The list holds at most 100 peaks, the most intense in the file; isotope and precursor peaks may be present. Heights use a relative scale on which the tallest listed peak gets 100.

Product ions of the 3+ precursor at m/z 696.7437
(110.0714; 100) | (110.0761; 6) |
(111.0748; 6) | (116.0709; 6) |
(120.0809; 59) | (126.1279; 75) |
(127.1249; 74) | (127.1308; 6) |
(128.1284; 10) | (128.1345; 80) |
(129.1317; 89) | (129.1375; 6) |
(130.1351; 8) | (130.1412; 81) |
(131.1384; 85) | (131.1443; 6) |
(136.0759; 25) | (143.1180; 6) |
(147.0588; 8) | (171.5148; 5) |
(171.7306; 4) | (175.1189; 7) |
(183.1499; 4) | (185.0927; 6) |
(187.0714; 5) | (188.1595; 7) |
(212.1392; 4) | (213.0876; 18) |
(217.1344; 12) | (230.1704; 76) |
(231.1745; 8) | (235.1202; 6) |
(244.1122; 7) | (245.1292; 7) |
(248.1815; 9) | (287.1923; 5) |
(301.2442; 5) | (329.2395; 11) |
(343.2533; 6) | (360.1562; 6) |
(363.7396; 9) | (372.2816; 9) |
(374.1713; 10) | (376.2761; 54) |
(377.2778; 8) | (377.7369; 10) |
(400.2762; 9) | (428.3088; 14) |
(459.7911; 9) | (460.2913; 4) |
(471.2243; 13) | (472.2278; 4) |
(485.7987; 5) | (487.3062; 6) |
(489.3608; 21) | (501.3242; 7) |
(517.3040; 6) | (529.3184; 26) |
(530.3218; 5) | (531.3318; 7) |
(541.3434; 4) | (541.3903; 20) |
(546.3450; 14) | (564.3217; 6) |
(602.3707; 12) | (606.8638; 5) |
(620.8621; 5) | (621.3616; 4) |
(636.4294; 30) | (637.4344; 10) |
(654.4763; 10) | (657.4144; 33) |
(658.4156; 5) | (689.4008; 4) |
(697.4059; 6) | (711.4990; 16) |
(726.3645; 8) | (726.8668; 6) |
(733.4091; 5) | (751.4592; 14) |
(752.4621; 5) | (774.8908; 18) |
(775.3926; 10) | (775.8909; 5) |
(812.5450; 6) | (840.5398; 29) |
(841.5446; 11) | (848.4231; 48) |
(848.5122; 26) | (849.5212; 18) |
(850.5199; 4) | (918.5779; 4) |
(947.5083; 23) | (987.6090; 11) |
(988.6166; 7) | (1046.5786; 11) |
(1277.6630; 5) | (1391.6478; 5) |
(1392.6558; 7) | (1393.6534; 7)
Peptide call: GIEK(+229.16)PPFELPDFIK(+229.16) (prob. 0.99)
Error: +1.0 ppm; Intensity explained: 57%; Backbone bonds with an ion: 8 of 13; Protein match: Splicing factor 3B subunit 2 (SF3B2, Q13435); Position in protein: 516-529
Labelled peaks: 120.0809 -> Imm-F, 126.1279 -> tag reporter, 127.1249 -> tag reporter, 127.1308 -> tag reporter, 128.1284 -> tag reporter, 128.1345 -> tag reporter, 129.1317 -> tag reporter, 129.1375 -> tag reporter, 130.1351 -> tag reporter, 130.1412 -> tag reporter, 131.1384 -> tag reporter, 131.1443 -> tag reporter, 143.1180 -> a2, 230.1704 -> whole tag, 231.1745 -> whole tag M+1, 360.1562 -> internal PDF, 374.1713 -> internal PFE, 376.2761 -> y1, 377.2778 -> y1 M+1, 377.7369 -> b5^2, 471.2243 -> internal PPFE, 472.2278 -> internal PPFE M+1, 489.3608 -> y2, 564.3217 -> b8^2, 620.8621 -> b9^2, 621.3616 -> b9^2 M+1, 636.4294 -> y3, 637.4344 -> y3 M+1, 657.4144 -> b4, 658.4156 -> b4 M+1, 751.4592 -> y4, 752.4621 -> y4 M+1, 848.5122 -> y5, 849.5212 -> y5 M+1, 850.5199 -> y5 M+2

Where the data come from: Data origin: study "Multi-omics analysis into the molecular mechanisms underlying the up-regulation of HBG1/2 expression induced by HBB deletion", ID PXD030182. This one is from Homo sapiens. Recorded for this sample: strain: HUDEP2; material: cells; mixed conditions: wild type and HBB knockout. Proteolysis: trypsin. Instrument: LTQ Orbitrap (fragmentation by HCD).